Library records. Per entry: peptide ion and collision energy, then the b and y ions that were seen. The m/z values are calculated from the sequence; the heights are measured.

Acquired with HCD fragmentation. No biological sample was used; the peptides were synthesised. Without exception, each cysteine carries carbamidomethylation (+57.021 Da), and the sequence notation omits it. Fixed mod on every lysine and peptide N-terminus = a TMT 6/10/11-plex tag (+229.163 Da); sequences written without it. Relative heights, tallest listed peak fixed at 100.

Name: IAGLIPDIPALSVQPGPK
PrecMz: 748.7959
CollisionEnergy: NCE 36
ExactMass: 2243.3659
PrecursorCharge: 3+
mz_values: [237.168, 265.679, 314.205, 343.254, 376.276, 414.291, 471.313, 473.328, 530.350, 584.397, 627.403, 697.481, 755.461, 854.530, 909.561, 941.562, 1022.645, 1190.735, 1222.736]
intensity_values: [5, 4, 10, 3, 8, 3, 4, 23, 22, 27, 100, 83, 5, 3, 34, 4, 33, 2, 1]
annotation: ["y2^2+", "y3^2+", "y4^2+", "b1", "y1", "b2", "b3", "y2", "y3", "b4", "y4", "b5", "y5", "y6", "b7", "y7", "b8", "b10", "y10"]

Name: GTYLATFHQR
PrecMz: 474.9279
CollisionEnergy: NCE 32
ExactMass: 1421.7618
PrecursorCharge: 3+
mz_values: [175.119, 220.622, 287.192, 294.156, 303.178, 344.680, 380.198, 388.239, 436.741, 440.236, 551.303, 587.305, 624.832, 664.387, 688.353, 735.424, 759.390, 836.472, 872.474, 983.540]
intensity_values: [14, 18, 2, 14, 16, 12, 7, 27, 1, 42, 100, 35, 2, 51, 46, 24, 39, 10, 3, 2]
annotation: ["y1", "y3^2+", "b1", "y4^2+", "y2", "y5^2+", "y6^2+", "b2", "y7^2+", "y3", "b3", "y4", "b9^2+", "b4", "y5", "b5", "y6", "b6", "y7", "b7"]

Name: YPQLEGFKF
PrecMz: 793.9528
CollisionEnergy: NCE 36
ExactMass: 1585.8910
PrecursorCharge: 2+
mz_values: [166.086, 393.234, 490.286, 523.344, 597.840, 618.345, 670.413, 711.413, 727.434, 731.429, 856.477, 860.472, 917.493, 969.561, 1064.561, 1097.619, 1194.672]
intensity_values: [3, 100, 3, 30, 6, 19, 13, 7, 52, 12, 33, 15, 5, 29, 6, 9, 83]
annotation: ["y1", "b1", "b2", "y2", "y8^2+", "b3", "y3", "b8^2+", "y4", "b4", "y5", "b5", "b6", "y6", "b7", "y7", "y8"]

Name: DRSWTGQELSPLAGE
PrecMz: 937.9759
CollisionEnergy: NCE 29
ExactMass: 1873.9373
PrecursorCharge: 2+
mz_values: [148.060, 205.082, 276.119, 345.197, 389.203, 486.256, 501.298, 530.772, 573.288, 588.330, 595.294, 651.836, 695.352, 743.878, 774.410, 800.420, 835.939, 864.449, 875.457, 932.479, 1060.537, 1189.580, 1302.664, 1389.696, 1530.755, 1599.833]
intensity_values: [8, 10, 12, 12, 5, 69, 4, 7, 17, 2, 56, 42, 100, 29, 4, 90, 65, 21, 4, 3, 5, 15, 12, 28, 3, 2]
annotation: ["y1", "y2", "y3", "b1", "y4", "y5", "b2", "b7^2+", "y6", "b3", "b8^2+", "b9^2+", "b10^2+", "b11^2+", "b4", "b12^2+", "b13^2+", "b14^2+", "b5", "b6", "b7", "b8", "b9", "b10", "y14", "b12"]

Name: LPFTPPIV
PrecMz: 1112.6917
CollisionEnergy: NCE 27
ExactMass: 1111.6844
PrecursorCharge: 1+
mz_values: [328.223, 343.254, 425.276, 440.307, 526.324, 587.375, 688.423, 770.445, 995.613]
intensity_values: [2, 24, 55, 2, 6, 16, 100, 30, 9]
annotation: ["y3", "b1", "y4", "b2", "y5", "b3", "b4", "y7", "b7"]